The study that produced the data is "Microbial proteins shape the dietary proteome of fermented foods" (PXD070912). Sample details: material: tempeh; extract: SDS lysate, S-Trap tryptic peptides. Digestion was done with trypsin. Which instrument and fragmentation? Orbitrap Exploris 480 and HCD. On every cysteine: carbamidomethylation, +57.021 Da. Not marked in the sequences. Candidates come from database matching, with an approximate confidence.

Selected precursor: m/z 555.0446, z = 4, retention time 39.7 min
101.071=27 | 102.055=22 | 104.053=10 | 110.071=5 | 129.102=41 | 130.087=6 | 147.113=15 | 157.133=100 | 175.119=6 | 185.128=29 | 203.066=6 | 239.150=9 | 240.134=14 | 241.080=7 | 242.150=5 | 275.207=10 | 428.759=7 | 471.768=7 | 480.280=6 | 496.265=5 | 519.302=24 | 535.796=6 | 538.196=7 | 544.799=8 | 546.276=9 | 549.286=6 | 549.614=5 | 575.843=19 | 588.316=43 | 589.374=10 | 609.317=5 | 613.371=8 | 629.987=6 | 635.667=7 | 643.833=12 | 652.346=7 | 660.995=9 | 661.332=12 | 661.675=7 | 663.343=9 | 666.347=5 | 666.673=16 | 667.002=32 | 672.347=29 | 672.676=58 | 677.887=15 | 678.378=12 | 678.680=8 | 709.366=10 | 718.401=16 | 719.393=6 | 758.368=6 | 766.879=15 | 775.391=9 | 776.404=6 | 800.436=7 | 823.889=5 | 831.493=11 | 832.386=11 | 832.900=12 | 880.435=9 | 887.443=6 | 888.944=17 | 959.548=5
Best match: ALQKIMDNQSEQLEGKEKK, 99%
Calculated monoisotopic mass: 2216.1471 Da | Share of listed intensity explained: 54% | Backbone bonds with an ion: 14 of 18
Fragment matches:
immonium Q: 101.071
immonium E: 102.055
immonium M: 104.053
y1-18: 129.102
y1-17: 130.087
y1: 147.113
a2: 157.133
b2: 185.128
LQ internal: 242.150
y2: 275.207
y8-17^2: 471.768
y8^2: 480.280
y9-18^2: 535.796
y9^2: 544.799
y10^2: 588.316
y5: 589.374
y16^3: 635.667
y11-17^2: 643.833
y11^2: 652.346
y12^2: 709.366
y6: 718.401
y13-17^2: 758.368
y13^2: 766.879
b7: 800.436
y14-17^2: 823.889
y7: 831.493
y15-17^2: 880.435
y15^2: 888.944
y8: 959.548